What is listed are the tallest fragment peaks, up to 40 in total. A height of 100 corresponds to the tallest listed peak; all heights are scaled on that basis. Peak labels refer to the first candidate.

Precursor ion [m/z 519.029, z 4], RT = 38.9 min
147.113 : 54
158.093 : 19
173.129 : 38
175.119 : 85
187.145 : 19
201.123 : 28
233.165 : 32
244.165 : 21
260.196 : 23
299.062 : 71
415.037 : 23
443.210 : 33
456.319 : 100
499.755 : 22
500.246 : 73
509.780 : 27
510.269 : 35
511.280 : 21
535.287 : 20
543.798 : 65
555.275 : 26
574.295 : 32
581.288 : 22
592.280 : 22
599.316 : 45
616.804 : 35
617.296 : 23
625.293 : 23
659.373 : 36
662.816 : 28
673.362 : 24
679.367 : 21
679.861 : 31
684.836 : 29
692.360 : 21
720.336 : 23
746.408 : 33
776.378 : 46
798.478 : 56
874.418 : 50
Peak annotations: 175.119: y_1; 659.373: y_5; 543.798: y_9 2+; 874.418: b_8; 158.093: y_1-NH3; 535.287: y_9-NH3 2+; 692.360: y_12-H2O 2+
ID: KLVESDSDINANKEELLR [uncertain, 60%]
Measured neutral mass: 2072.087 Da

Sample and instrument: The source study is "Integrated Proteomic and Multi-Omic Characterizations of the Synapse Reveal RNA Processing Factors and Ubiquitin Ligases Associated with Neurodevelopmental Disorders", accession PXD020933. The study's record names Homo sapiens and Mus musculus. Experimental condition: strain: hiPSC-derived induced neurons; material: induced neurons; time: 3 weeks; extract: postsynaptic density fraction. Digestion of the proteins employed trypsin. Spectra were acquired by HCD fragmentation; the instrument was Q Exactive.